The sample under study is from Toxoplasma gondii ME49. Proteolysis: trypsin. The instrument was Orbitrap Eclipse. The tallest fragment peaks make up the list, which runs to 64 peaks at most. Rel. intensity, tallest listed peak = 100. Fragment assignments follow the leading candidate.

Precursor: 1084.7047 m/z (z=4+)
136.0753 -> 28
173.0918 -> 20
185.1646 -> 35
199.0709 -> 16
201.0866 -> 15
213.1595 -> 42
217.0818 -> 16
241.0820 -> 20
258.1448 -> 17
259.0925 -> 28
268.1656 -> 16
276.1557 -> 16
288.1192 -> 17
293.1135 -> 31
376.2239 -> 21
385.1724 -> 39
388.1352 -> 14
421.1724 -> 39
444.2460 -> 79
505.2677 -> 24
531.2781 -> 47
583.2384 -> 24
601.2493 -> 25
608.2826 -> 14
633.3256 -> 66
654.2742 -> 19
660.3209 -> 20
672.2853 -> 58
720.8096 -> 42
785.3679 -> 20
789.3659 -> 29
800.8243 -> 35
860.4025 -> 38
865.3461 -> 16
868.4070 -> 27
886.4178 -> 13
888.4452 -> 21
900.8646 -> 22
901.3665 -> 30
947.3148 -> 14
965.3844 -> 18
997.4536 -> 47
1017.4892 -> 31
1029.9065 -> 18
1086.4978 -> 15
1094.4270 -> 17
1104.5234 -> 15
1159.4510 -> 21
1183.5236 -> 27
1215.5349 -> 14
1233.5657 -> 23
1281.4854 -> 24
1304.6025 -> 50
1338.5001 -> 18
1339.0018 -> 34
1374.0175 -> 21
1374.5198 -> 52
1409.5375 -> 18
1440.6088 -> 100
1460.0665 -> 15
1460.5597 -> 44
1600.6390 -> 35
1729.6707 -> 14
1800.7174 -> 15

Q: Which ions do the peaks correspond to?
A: y13 1440.6088; y4 444.2460; b5 633.3256; y12^2 672.2853; y24^2 13C 1374.5198; b12 1304.6025; y5 531.2781; y9 997.4536; y26^2 13C 1460.5597; y13^2 720.8096; b2 213.1595; internal YEQ 421.1724; internal PSAE 385.1724; y8 860.4025; a2 185.1646; y14^2 800.8243; y14 1600.6390; y23^2 13C 1339.0018; b9 1017.4892; internal YE 293.1135; y16^2 13C 901.3665; y7 789.3659; immonium Y 136.0753; internal EE 259.0925; y11 1183.5236; internal PSAESE 601.2493; b4 505.2677; b11 1233.5657; y16^2 900.8646; b8 888.4452; b3 376.2239; y24^2 1374.0175; y6 660.3209; internal TA 173.0918; internal EE-H2O 241.0820; y17^2 965.3844; y25^2 1409.5375; y23^2 1338.5001; y18^2 1029.9065; y2-H2O 258.1448; y19^2 1094.4270; internal SAE 288.1192; internal ES 217.0818; y15^2 865.3461; y2 276.1557; internal ES-H2O 199.0709; internal AE 201.0866; y16 1800.7174; y26^2 1460.0665; b10 1104.5234; internal EEE 388.1352; y15 1729.6707

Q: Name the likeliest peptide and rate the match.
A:
* VLYEQPSAESEAITAADDEEEEEAEC(cam)PC(cam)GEHAEESPAEK	secure

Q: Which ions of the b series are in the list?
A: b2, b3, b4, b5, b8, b9, b10, b11 and b12.

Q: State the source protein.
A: threonine--tRNA ligase (TGME49_300260, S8EWL8), residues 158 to 196.

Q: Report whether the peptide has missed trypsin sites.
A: Count: 0.

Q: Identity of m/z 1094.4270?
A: You are looking at y19^2 at m/z 1094.4270, which corresponds to the last 19 residues (EEEAECPCGEHAEESPAEK), charge 2+.